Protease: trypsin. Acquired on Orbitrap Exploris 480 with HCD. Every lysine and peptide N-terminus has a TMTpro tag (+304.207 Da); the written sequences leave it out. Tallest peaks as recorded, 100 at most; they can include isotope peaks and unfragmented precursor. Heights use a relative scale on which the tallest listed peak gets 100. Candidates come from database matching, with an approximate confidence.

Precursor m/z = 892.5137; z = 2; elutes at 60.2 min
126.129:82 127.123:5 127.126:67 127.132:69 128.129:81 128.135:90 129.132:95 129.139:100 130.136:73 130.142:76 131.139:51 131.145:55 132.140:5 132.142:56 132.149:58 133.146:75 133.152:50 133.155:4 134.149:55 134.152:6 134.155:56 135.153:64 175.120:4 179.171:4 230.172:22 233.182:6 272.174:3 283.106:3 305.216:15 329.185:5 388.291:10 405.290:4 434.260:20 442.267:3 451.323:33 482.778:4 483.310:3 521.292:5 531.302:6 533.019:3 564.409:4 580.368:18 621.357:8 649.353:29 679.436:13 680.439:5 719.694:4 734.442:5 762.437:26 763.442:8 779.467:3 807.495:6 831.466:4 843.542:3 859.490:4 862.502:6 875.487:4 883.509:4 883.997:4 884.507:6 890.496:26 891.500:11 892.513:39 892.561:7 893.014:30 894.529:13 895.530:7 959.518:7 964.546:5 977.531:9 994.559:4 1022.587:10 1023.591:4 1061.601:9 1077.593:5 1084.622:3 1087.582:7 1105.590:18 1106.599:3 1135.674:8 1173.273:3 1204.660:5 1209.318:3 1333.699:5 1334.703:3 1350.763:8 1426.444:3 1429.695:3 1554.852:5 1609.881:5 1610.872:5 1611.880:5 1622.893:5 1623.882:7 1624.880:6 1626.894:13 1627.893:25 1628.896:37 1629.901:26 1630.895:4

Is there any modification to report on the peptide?
No modifications to list.

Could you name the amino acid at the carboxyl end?
Lysine [K].

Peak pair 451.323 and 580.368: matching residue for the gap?
The spacing comes out at 129.045. That corresponds to glutamate (E), residue mass 129.043.

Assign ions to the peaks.
126.129 tag reporter; 127.123 tag reporter; 127.126 tag reporter; 127.132 tag reporter; 128.129 tag reporter; 128.135 tag reporter; 129.132 tag reporter; 129.139 tag reporter; 130.136 tag reporter; 130.142 tag reporter; 131.139 tag reporter; 131.145 tag reporter; 132.140 tag reporter; 132.142 tag reporter; 132.149 tag reporter; 133.146 tag reporter; 133.152 tag reporter; 133.155 tag reporter; 134.149 tag reporter; 134.152 tag reporter; 134.155 tag reporter; 135.153 tag reporter; 305.216 whole tag; 329.185 int. SQL; 434.260 b1; 451.323 y1; 521.292 b2; 580.368 y2; 621.357 a3; 649.353 b3; 679.436 y3; 680.439 y3 iso1; 734.442 a4; 762.437 b4; 763.442 b4 iso1; 807.495 y4; 862.502 a5; 883.509 prec-H2O^2+; 883.997 prec-NH3^2+; 884.507 prec-NH3^2+ iso1; 890.496 b5; 891.500 b5 iso1; 892.513 prec^2+; 893.014 prec^2+ iso1; 894.529 y5; 895.530 y5 iso1; 959.518 b6-H2O; 977.531 b6; 1022.587 y6; 1023.591 y6 iso1; 1077.593 a7; 1087.582 b7-H2O; 1105.590 b7; 1106.599 b7 iso1; 1135.674 y7; 1204.660 b8; 1333.699 b9; 1334.703 b9 iso1; 1350.763 y9

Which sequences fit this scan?
ESQLQSQVEK
Estimated confidence: secure
Other contenders: none